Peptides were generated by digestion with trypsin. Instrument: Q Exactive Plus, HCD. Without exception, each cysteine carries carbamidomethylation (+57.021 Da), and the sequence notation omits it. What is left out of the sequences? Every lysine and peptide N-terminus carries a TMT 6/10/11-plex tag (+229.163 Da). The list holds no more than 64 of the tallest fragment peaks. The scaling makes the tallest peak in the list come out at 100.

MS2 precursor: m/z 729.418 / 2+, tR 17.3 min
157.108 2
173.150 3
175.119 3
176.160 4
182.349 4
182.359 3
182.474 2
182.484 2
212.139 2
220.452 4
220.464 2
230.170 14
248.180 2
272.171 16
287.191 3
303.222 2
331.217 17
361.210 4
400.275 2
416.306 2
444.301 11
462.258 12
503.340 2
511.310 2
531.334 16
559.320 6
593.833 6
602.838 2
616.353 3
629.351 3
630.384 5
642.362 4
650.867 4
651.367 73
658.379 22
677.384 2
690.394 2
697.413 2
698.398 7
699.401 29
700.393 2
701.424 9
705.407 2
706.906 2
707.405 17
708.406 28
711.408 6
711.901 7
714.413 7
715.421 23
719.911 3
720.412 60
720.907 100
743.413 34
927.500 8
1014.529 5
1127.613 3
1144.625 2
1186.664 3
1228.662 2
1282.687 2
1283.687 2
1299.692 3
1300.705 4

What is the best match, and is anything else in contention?
#1 TLSPDVSTRPR (99%)

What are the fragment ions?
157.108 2 y1-H2O
173.150 3 unassigned
175.119 3 y1
176.160 4 unassigned
182.349 4 unassigned
182.359 3 unassigned
182.474 2 unassigned
182.484 2 unassigned
212.139 2 unassigned
220.452 4 unassigned
220.464 2 unassigned
230.170 14 cleaved tag
248.180 2 unassigned
272.171 16 y2
287.191 3 unassigned
303.222 2 a1
331.217 17 b1
361.210 4 unassigned
400.275 2 unassigned
416.306 2 a2
444.301 11 b2
462.258 12 unassigned
503.340 2 a3
511.310 2 y4-H2O
531.334 16 b3
559.320 6 unassigned
593.833 6 b9 2+
602.838 2 unassigned
616.353 3 y5
629.351 3 unassigned
630.384 5 unassigned
642.362 4 b10 2+
650.867 4 unassigned
651.367 73 unassigned
658.379 22 unassigned
677.384 2 unassigned
690.394 2 unassigned
697.413 2 y6-H2O
698.398 7 y6-NH3
699.401 29 unassigned
700.393 2 unassigned
701.424 9 unassigned
705.407 2 unassigned
706.906 2 unassigned
707.405 17 unassigned
708.406 28 unassigned
711.408 6 unassigned
711.901 7 unassigned
714.413 7 unassigned
715.421 23 y6
719.911 3 unassigned
720.412 60 prec-H2O 2+
720.907 100 prec-NH3 2+
743.413 34 b5
927.500 8 y8
1014.529 5 y9
1127.613 3 y10
1144.625 2 unassigned
1186.664 3 b9
1228.662 2 unassigned
1282.687 2 unassigned
1283.687 2 unassigned
1299.692 3 unassigned
1300.705 4 unassigned